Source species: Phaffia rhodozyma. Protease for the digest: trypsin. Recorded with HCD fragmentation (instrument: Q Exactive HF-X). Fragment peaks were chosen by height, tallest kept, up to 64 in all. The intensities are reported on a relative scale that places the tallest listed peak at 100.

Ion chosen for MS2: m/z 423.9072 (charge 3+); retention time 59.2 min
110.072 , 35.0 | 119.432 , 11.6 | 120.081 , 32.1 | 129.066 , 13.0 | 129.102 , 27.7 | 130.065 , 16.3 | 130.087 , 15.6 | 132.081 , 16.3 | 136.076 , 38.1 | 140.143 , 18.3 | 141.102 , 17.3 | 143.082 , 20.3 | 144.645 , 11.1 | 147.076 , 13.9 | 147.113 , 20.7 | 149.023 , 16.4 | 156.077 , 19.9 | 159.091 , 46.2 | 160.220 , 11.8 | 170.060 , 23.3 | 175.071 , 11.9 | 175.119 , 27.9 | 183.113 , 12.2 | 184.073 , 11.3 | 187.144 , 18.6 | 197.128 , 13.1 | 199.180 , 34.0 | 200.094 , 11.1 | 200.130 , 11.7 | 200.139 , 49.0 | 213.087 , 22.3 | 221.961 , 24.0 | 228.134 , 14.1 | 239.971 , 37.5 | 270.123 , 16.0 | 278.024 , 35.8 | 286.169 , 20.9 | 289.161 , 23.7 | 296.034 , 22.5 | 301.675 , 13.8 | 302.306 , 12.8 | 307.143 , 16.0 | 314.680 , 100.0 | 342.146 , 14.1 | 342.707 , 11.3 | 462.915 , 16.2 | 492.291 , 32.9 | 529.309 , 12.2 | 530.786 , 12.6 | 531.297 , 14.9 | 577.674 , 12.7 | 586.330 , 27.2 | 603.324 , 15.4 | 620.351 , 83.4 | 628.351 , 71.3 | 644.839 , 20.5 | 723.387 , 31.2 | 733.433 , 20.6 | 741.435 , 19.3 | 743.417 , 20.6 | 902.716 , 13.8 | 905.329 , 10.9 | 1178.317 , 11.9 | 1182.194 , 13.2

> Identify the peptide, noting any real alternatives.
AGLWTLPK[GG]GGR, probability 0.99

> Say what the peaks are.
129.07  b2
159.09  immonium W
175.12  y1
289.16  y3
314.68  y5++
531.30  y4
628.35  y5
741.44  y6

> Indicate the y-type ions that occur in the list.
y1, y3, y4, y5 and y6.